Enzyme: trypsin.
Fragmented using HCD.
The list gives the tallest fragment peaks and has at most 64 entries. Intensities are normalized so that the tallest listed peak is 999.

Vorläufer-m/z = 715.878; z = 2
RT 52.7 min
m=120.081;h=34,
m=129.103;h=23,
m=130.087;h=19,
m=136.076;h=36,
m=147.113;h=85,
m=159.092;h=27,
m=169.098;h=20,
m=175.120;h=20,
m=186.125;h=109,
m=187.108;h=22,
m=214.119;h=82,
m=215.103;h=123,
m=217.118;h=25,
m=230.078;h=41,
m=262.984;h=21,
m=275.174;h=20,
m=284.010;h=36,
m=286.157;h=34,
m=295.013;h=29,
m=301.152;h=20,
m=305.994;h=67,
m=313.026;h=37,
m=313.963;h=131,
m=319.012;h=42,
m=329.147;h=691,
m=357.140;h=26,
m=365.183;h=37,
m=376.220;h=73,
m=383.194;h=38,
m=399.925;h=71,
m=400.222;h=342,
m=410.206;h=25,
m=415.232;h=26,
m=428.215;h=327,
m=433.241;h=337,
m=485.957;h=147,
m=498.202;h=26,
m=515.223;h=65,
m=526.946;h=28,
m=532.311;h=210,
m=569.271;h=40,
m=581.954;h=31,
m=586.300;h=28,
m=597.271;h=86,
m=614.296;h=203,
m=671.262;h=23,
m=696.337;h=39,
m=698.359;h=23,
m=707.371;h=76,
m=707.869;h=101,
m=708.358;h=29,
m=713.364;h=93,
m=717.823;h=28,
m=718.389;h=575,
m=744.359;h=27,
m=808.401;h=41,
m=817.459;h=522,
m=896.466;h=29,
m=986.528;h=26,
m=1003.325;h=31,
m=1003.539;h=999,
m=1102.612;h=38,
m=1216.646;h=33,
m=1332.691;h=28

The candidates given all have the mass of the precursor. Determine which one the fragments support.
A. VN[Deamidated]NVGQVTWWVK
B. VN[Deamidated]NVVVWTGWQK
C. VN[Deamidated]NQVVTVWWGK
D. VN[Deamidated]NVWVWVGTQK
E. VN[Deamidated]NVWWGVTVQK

Answer: D (VN[Deamidated]NVWVWVGTQK). Count the b and y ions that match: 7 for A, 8 for B, 5 for C, 15 for D and 10 for E.

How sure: 0.98
Explained peaks: 1003.54: y8, 329.15: b3, 718.39: y6, 817.46: y7, 400.22: a4, 433.24: y4, 428.22: b4, 532.31: y5, 614.30: b5, 215.10: b2, 186.13: int. NV-CO, 707.87: parent-NH3 2+ M+1, 713.36: b6, 597.27: b5-NH3, 147.11: y1, 214.12: int. NV, 707.37: parent-NH3 2+, 376.22: y3, 515.22: int. N[Deamidated]NVW, 230.08: int. N[Deamidated]N, 696.34: b6-NH3, 1102.61: y9, 286.16: int. VW, 1216.65: y10, 586.30: a5, 159.09: immonium W, 415.23: y4-H2O, 410.21: b4-H2O, 129.10: y1-H2O, 187.11: a2, 275.17: y2, 301.15: a3, 130.09: y1-NH3